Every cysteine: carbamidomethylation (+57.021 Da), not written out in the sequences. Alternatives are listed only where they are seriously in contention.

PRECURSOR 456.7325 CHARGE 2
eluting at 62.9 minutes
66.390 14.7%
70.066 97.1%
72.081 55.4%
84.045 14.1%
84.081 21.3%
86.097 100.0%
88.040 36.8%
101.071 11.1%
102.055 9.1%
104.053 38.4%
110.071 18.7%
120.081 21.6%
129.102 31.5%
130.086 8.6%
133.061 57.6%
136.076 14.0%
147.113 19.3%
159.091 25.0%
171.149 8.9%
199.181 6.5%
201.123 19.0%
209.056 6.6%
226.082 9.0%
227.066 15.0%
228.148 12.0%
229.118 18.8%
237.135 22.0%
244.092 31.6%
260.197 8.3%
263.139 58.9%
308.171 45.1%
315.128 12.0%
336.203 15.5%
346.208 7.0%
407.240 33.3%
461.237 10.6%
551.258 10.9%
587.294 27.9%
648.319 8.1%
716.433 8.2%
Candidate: DQAVHVPF
Match confidence: 0.95
Other candidates: n/a
Elemental formula: C42H61N11O12
Theoretical neutral mass: 911.4501 Da
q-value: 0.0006
What each peak is: imm. P (70.066), imm. V (72.081), imm. Q-NH3 (84.045), a1 (88.040), imm. Q (101.071), imm. H (110.071), imm. F (120.081), b2-H2O (226.082), b2-NH3 (227.066), b2 (244.092), y2 (263.139), int(AVH) (308.171), b3 (315.128), int(VHV) (336.203), int(AVHV) (407.240), b5 (551.258)

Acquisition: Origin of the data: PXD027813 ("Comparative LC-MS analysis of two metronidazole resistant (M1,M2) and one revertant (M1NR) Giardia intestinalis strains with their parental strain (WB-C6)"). The material is from Giardia lamblia ATCC 50803. Sample conditions: material: trophozoite cells; medium: TYI-S-33; strain: WB-C6; genotype: parental, metronidazole sensitive. Protease used: trypsin. Run on Q Exactive Plus, fragmented with HCD.